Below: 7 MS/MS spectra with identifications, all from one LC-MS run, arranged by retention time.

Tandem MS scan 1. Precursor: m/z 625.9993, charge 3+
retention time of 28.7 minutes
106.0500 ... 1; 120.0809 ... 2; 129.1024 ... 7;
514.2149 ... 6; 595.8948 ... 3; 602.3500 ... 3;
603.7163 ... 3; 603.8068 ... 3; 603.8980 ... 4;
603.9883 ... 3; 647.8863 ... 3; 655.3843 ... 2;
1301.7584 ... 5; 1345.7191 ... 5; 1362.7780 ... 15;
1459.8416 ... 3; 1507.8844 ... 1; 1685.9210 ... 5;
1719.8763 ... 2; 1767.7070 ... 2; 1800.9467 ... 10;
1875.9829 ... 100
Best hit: RPPKIQVYSRHPPEDG - fairly confident
What each peak is: 514.2149 (y5), 1362.7780 (b11), 1459.8416 (b12), 1685.9210 (b14), 1719.8763 (y15), 1800.9467 (b15), 1875.9829 (precursor)

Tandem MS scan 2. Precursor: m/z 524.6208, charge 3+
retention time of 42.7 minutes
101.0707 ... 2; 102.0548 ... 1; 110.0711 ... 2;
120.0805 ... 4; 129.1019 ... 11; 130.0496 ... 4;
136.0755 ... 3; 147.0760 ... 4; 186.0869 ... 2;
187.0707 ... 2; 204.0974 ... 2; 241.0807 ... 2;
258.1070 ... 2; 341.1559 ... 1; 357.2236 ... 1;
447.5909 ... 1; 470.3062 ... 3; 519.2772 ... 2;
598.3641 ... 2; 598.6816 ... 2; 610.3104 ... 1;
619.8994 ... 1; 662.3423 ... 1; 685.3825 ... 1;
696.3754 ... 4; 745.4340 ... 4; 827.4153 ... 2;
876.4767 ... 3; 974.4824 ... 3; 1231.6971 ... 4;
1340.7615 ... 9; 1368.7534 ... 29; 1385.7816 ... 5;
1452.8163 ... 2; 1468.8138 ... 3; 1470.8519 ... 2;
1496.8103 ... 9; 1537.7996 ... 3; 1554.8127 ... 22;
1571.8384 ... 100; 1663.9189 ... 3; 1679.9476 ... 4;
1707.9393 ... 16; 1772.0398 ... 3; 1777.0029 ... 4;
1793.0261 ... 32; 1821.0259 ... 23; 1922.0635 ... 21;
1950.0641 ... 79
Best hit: RSLIQFMKQVHQG - confident
What each peak is: 101.0707 (imm Q), 110.0711 (imm H), 120.0805 (imm F), 186.0869 (y2-H2O), 187.0707 (y2-NH3), 204.0974 (y2), 341.1559 (y3), 357.2236 (b3), 470.3062 (b4), 598.3641 (b5), 696.3754 (y6), 745.4340 (b6), 827.4153 (y7), 876.4767 (b7), 974.4824 (y8), 1231.6971 (b10), 1340.7615 (a11), 1368.7534 (b11), 1468.8138 (a12), 1496.8103 (b12), 1571.8384 (precursor)

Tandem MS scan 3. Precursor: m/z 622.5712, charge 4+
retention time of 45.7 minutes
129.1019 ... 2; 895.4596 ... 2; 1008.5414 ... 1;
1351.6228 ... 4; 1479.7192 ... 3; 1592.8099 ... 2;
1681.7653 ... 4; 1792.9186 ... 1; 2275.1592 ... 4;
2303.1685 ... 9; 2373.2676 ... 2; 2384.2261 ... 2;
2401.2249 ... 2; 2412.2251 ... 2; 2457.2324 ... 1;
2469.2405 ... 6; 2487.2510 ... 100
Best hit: SPPRQESIIKYELLYREGDHG - fairly confident
What each peak is: 895.4596 (b8), 1008.5414 (b9), 1351.6228 (y11), 1479.7192 (y12), 1592.8099 (y13), 1792.9186 (y15), 2275.1592 (b19), 2303.1685 (y19), 2384.2261 (a20), 2412.2251 (b20), 2487.2510 (precursor)

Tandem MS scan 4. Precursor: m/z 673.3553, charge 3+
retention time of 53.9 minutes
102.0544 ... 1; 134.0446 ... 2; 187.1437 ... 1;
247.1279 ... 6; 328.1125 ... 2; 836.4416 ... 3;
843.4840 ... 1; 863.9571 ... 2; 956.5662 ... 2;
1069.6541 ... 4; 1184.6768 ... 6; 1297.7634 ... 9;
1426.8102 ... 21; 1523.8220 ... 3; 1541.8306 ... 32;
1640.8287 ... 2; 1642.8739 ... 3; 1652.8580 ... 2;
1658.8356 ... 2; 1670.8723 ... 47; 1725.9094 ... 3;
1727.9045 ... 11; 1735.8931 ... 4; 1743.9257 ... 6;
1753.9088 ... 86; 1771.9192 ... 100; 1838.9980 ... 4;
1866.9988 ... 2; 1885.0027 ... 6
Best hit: AIRKKMDLIDLEDETID - confident
What each peak is: 102.0544 (imm E), 134.0446 (y1), 247.1279 (y2), 843.4840 (b7), 956.5662 (b8), 1069.6541 (b9), 1184.6768 (b10), 1297.7634 (b11), 1426.8102 (b12), 1523.8220 (b13-H2O), 1541.8306 (b13), 1642.8739 (a14), 1652.8580 (b14-H2O), 1670.8723 (b14), 1743.9257 (a15), 1753.9088 (b15-H2O), 1771.9192 (b15), 1866.9988 (b16-H2O), 1885.0027 (b16)

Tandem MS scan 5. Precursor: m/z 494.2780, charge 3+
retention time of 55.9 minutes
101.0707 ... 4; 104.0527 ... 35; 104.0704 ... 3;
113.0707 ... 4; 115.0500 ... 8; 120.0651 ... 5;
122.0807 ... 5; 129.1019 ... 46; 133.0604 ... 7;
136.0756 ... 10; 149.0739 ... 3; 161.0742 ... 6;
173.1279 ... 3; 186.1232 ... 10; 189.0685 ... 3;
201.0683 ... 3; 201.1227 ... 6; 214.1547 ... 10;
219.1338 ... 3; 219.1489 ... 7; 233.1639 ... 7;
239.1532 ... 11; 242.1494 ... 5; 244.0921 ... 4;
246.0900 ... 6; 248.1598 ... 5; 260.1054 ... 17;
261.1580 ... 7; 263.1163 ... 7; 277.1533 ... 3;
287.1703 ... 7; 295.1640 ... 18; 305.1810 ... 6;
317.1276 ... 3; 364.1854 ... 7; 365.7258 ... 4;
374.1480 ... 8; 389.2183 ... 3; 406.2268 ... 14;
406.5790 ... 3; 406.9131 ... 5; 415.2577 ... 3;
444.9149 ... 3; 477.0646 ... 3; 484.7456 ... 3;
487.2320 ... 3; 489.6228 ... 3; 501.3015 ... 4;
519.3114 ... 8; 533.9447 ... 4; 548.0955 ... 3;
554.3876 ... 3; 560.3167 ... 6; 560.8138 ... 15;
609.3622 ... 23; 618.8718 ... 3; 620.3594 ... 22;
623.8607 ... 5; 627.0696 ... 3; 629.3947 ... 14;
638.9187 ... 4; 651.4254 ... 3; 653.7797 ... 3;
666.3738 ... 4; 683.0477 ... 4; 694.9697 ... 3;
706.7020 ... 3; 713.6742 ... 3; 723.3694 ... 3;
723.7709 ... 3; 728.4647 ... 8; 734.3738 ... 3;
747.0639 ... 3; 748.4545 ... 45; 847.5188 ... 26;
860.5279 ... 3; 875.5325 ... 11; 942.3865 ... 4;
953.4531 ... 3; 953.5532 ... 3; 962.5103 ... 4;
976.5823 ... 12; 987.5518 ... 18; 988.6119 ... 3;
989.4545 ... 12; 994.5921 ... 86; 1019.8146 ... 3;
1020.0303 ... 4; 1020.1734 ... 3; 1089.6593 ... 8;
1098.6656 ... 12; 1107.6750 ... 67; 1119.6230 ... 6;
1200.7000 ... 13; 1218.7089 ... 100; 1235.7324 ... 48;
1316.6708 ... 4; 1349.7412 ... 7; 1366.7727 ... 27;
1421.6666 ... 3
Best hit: GGMQIFVKTLTGKT - confident
What each peak is: 101.0707 (imm Q), 104.0527 (imm M), 115.0500 (b2), 120.0651 (y1), 161.0742 (int(GM-CO)), 186.1232 (int(GK)), 189.0685 (int(GM)), 214.1547 (int(QI-CO)), 233.1639 (int(IF-CO)), 242.1494 (int(QI)), 246.0900 (b3), 248.1598 (y2), 260.1054 (int(MQ)), 261.1580 (int(IF)), 287.1703 (y3-H2O), 305.1810 (y3), 317.1276 (int(GMQ)), 365.7258 (y7-H2O(2+)), 374.1480 (b4), 389.2183 (int(QIF)), 406.2268 (y4), 415.2577 (y8-H2O(2+)), 487.2320 (b5), 501.3015 (y5-H2O), 519.3114 (y5), 609.3622 (y11-H2O(2+)), 620.3594 (y6), 748.4545 (y7), 847.5188 (y8), 962.5103 (b9), 976.5823 (y9-H2O), 994.5921 (y9), 1089.6593 (y10-H2O), 1107.6750 (y10), 1218.7089 (y11-NH3), 1235.7324 (y11), 1349.7412 (y12-NH3), 1366.7727 (y12)

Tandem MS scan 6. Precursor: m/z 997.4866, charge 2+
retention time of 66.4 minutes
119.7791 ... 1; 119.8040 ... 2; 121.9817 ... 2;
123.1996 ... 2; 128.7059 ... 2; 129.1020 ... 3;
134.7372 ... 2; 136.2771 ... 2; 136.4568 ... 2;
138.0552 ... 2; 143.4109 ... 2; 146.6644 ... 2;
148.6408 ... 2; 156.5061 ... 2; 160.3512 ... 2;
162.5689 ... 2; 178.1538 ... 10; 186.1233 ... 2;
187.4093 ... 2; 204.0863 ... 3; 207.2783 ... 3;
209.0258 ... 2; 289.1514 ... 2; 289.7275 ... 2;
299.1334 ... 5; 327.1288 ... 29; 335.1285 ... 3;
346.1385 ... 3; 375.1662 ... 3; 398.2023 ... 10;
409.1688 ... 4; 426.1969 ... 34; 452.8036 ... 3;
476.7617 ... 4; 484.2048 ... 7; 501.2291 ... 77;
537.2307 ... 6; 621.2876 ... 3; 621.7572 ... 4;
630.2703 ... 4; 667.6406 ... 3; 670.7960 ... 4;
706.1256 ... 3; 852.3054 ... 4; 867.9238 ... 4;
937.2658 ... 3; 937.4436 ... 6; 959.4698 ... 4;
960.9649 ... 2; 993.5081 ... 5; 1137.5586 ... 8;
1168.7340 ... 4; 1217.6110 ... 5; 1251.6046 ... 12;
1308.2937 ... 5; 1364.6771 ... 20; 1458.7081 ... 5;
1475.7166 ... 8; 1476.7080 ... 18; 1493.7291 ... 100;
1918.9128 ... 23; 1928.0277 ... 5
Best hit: EFSSGLKGMSLNLEPDNVG - fairly confident
What each peak is: 186.1233 (int(KG)), 289.1514 (y3), 327.1288 (int(PDN)), 346.1385 (b3-H2O), 426.1969 (int(PDNV)), 484.2048 (y5-NH3), 501.2291 (y5), 621.2876 (b6), 630.2703 (y6), 937.4436 (b9), 1137.5586 (b11), 1251.6046 (b12), 1364.6771 (b13), 1475.7166 (b14-H2O), 1476.7080 (b14-NH3), 1493.7291 (b14), 1918.9128 (b18)

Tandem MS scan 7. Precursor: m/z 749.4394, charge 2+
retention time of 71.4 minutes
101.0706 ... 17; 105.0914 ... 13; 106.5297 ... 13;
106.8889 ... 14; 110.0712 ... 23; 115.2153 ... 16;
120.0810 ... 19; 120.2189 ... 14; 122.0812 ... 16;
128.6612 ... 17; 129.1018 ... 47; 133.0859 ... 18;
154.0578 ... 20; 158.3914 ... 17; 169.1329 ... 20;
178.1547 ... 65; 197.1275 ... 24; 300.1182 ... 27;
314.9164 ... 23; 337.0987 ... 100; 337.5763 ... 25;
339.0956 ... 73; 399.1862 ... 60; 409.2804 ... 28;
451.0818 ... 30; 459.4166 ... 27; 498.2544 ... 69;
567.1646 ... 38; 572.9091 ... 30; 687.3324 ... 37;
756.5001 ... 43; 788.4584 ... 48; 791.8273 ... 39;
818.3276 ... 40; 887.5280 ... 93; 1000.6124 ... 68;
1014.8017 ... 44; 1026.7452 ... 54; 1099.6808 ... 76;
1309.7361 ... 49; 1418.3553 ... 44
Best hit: SDPVVIVSAARTIIG - fairly confident
What each peak is: 300.1182 (b3), 399.1862 (b4), 409.2804 (int(PVVI)), 498.2544 (b5), 788.4584 (y8), 887.5280 (y9), 1000.6124 (y10), 1099.6808 (y11), 1309.7361 (b13)

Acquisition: Taxon: Bos taurus. Immunopeptidomics of Theileria parva-infected bovine lymphocyte cell lines with defined BoLA genotypes, to identify parasite peptides presented by BoLA-I and BoLA-DR as candidate T-cell antigens. These runs hold BoLA-DR (ILA-21) eluted peptides from individual cell lines, split into pooled odd and even HPLC fractions. No protease step here; the peptides were measured undigested.